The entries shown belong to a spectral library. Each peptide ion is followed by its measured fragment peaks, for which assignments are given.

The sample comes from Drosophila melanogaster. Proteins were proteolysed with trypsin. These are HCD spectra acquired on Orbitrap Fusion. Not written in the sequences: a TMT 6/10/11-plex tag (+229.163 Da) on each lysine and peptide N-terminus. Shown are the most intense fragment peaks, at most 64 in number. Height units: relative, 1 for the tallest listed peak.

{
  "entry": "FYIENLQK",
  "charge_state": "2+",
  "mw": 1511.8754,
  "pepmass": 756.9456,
  "peak_mz": [120.0808,136.0757,158.0924,173.1494,175.1189,175.1562,176.1595,186.1528,188.1595,229.1665,230.1699,248.1804,249.1593,273.2120,277.1543,288.2026,301.2068,313.2430,315.2590,343.2536,347.2035,349.2431,357.1765,376.2751,377.2380,463.3069,487.3073,489.3598,504.3336,512.3063,520.3094,540.3013,577.3177,602.3708,617.4177,625.3898,653.3853,661.3665,705.3779,714.4344,731.4606,747.9380,748.4323,754.4337,782.4282,799.4532,818.4615,842.4932,860.5034,868.4756,896.4706,973.5872,981.5616,1009.5541,1026.5819,1136.6499,1137.6106,1138.6143,1155.6233,1283.7184,1337.7336,1338.7278,1354.7548,1355.7556],
  "i": [0.041,0.048,0.017,0.027,0.066,0.023,0.054,0.036,0.077,0.033,1.000,0.052,0.027,0.035,0.018,0.048,0.028,0.022,0.024,0.036,0.025,0.183,0.024,0.413,0.370,0.017,0.041,0.022,0.202,0.108,0.032,0.390,0.019,0.036,0.106,0.066,0.168,0.020,0.040,0.035,0.171,0.022,0.055,0.036,0.208,0.018,0.024,0.021,0.172,0.044,0.226,0.110,0.042,0.127,0.018,0.138,0.041,0.046,0.031,0.045,0.044,0.048,0.102,0.242],
  "label": ["F immonium","Y immonium","","","","","","","","","cleaved tag","","YI-CO internal","","YI internal","","","","","","","a1","IEN internal","y1","b1","","","","y2","a2","","b2","","","y3","a3","b3","","","y4-NH3","y4","precursor-H2O²⁺","precursor-NH3²⁺","a4","b4","","","y5-H2O","y5","a5","b5","y6","a6","b6","","y7","b7","b7 M+1","","","","","",""]
}
Confidence: 0.99

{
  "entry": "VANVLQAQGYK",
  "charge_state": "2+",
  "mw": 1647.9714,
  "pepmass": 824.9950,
  "peak_mz": [136.0757,173.1496,175.1189,176.1597,183.1491,186.0873,186.1528,188.1594,229.1667,230.1700,242.1498,248.1805,256.1290,273.2123,285.1555,301.2433,315.1657,325.1498,329.2382,343.1605,343.2537,372.2799,376.2753,400.2751,486.3232,487.3073,514.3180,515.3018,539.3383,549.2858,575.2508,585.3916,586.3719,596.3600,613.3865,669.2849,700.4187,703.3096,707.3906,724.4182,726.4707,743.4977,761.4150,762.4337,774.3458,795.4556,816.4807,854.5297,887.4310,901.5022,906.4863,923.5147,925.5668,1036.5992,1053.6252,1135.6660,1249.7072,1250.7112,1320.7426,1321.7507,1490.8529,1491.8525,1492.8542,1494.8617],
  "i": [0.051,0.039,0.107,0.048,0.033,0.029,0.039,0.062,0.026,1.000,0.029,0.097,0.029,0.038,0.041,0.229,0.031,0.056,0.265,0.038,0.048,0.036,0.318,0.164,0.056,0.047,0.408,0.040,0.096,0.028,0.026,0.179,0.050,0.210,0.308,0.046,0.046,0.041,0.054,0.134,0.179,0.029,0.034,0.083,0.059,0.187,0.041,0.140,0.034,0.026,0.048,0.082,0.063,0.109,0.049,0.036,0.029,0.029,0.050,0.067,0.029,0.059,0.079,0.101],
  "label": ["Y immonium","","","","","AN internal","","","","cleaved tag","LQ internal","","","","ANV internal","a1","","","b1","","","a2","y1","b2","a3","","b3","","y2","","","a4","","y3","b4","","","","y4-NH3","y4","b5","","","","","y5","precursor-NH3²⁺","b6","","","y6-NH3","y6","b7","y7","b8","y8","y9","y9 M+1","y10","y10 M+1","","","",""]
}
Confidence: 0.99

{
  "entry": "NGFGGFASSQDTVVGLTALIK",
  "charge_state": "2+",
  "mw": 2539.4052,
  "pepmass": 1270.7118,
  "peak_mz": [186.1527,205.2947,230.1697,247.1969,252.7473,275.1421,277.1402,286.8752,301.2062,303.1290,316.2166,344.2121,376.2747,401.2333,414.2899,434.9483,489.3585,520.3071,528.3331,540.0239,548.3016,558.6229,602.4430,605.3243,613.4226,641.4166,662.3439,673.4789,740.3559,774.5275,781.4187,809.4127,852.4548,880.4500,896.5355,944.6320,967.4825,981.6244,1006.4860,1009.6217,1043.6980,1054.5128,1119.8137,1140.5757,1175.9369,1182.5723,1279.6010,1280.5786,1297.5999,1298.2896,1298.5983,1381.6329,1398.6420,1466.3762,1479.7122,1497.7150,1498.7162,1597.7858,1621.9757,1653.8103,1654.8073,1787.0406,1840.1705,1934.2573],
  "i": [0.052,0.050,0.912,0.055,0.046,0.047,0.212,0.054,0.056,0.068,0.048,0.252,1.000,0.163,0.086,0.050,0.435,0.203,0.442,0.052,0.265,0.048,0.326,0.167,0.191,0.539,0.382,0.182,0.058,0.237,0.294,0.313,0.075,0.537,0.283,0.332,0.242,0.173,0.053,0.149,0.144,0.090,0.054,0.052,0.054,0.093,0.058,0.073,0.283,0.050,0.309,0.059,0.263,0.056,0.059,0.078,0.084,0.089,0.051,0.056,0.066,0.057,0.054,0.050],
  "label": ["","","cleaved tag","","","","","","","SSQ internal","a1","b1","y1","b2","","","y2","a3","","","b3","","y3","b4","","","b5","y4","","y5","a6","b6","a7","b7","","y7","b8","","","","y8","b9","","","","b10","","b11-NH3","b11","","b11 M+1","","b12","","b13-H2O","b13","b13 M+1","","","b15","b15 M+1","","",""]
}
Confidence: 0.99

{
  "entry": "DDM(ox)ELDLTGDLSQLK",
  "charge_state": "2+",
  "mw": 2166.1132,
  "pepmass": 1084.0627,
  "peak_mz": [175.1187,176.1593,186.1526,188.1593,230.1698,247.1963,248.1801,259.0921,273.2120,274.1027,287.0865,317.2014,345.1963,376.2748,388.2387,414.2183,416.1289,432.2286,460.2233,489.3587,543.2603,600.3916,607.2580,617.4172,618.2930,644.3073,672.3027,704.4491,708.3054,736.3008,757.3916,785.3865,817.5334,849.3839,900.4141,932.5601,964.4120,989.5812,1009.0454,1009.5474,1013.4979,1017.0252,1043.0549,1043.5573,1052.0629,1052.5645,1070.5189,1075.5585,1077.4950,1090.6281,1096.5344,1114.5437,1203.7119,1268.5807,1286.5929,1318.7400,1350.5892,1372.7482,1399.6736,1431.8221,1486.7084,1561.8679,1643.9036,1945.9886],
  "i": [0.067,0.067,0.045,0.055,0.780,0.065,0.073,0.042,0.106,0.025,0.051,0.101,0.310,0.700,0.099,0.041,0.049,0.192,0.731,0.335,0.106,0.045,0.056,0.201,0.051,0.110,0.361,0.267,0.043,0.114,0.102,0.154,0.447,0.025,0.884,0.081,0.171,0.277,0.099,0.154,0.203,0.046,0.067,0.124,0.649,1.000,0.044,0.051,0.051,0.244,0.050,0.070,0.273,0.054,0.262,0.121,0.068,0.041,0.068,0.048,0.059,0.026,0.025,0.074],
  "label": ["","","","","cleaved tag","","","","","TGD internal","","a1","b1","y1","","","","a2","b2","y2","b3-CH4SO","y3-NH3","b3","y3","","","b4-CH4SO","y4","a4","b4","","b5-CH4SO","y5","b5","b6-CH4SO","y6","b6","y7","","","b7-CH4SO","","","","precursor-CH4SO²⁺","precursor-CH4SO²⁺ M+1","","precursor-NH3²⁺","b7","y8","","b8-CH4SO","y9","","b10-CH4SO","y10","b10","","b11-CH4SO","y11","b12-CH4SO","","y13-CH4SO",""]
}
Confidence: 0.99

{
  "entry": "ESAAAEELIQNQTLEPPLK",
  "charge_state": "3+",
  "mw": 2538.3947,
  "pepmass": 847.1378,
  "peak_mz": [120.0809,136.0756,175.1189,183.1491,187.1439,188.1595,212.1028,213.0867,215.1390,225.0980,226.0819,230.1132,230.1699,242.1497,243.1084,248.1803,259.0921,273.2122,293.7094,309.1188,326.1452,331.2174,337.1140,342.2356,343.2538,344.1553,354.1400,359.2122,371.1671,376.2751,394.7023,414.2908,420.1512,437.1771,446.2446,455.1880,459.2235,473.3278,489.2859,489.3590,515.7653,517.2810,586.4117,588.3182,659.3555,682.4639,683.4644,760.4033,788.3980,794.4963,797.3009,812.5073,815.5046,889.4449,917.4404,925.5923,1002.5304,1012.5106,1026.6357,1030.5239,1038.4436,1115.6135,1143.6079,1271.6661],
  "i": [0.022,0.028,0.039,0.023,0.023,0.021,0.030,0.019,0.022,0.033,0.061,0.019,0.321,0.038,0.065,0.062,0.032,0.020,0.070,0.019,0.048,0.025,0.024,0.139,0.027,0.024,0.025,0.056,0.019,0.314,0.042,0.022,0.029,0.036,0.039,0.023,0.055,0.060,0.020,0.098,0.023,0.068,0.334,0.199,0.222,0.023,1.000,0.023,0.276,0.082,0.031,0.067,0.024,0.058,0.654,0.038,0.041,0.027,0.029,0.438,0.025,0.021,0.148,0.057],
  "label": ["","","","","TL-CO internal","","QT-H2O internal","","TL internal","","","QT internal","cleaved tag","IQ internal","QN internal","","EE internal","","y3²⁺","","NQT-H2O internal","a1","","y4²⁺","","NQT internal","","b1","QNQ internal","y1","","","","","b2","","","","a3","y2","","b3","y3","b4","b5","","y4","a6","b6","y5-H2O","","y5","","a7","b7","y6","a8","b8-H2O","y7","b8","","a9","b9","b10"]
}
Confidence: 0.99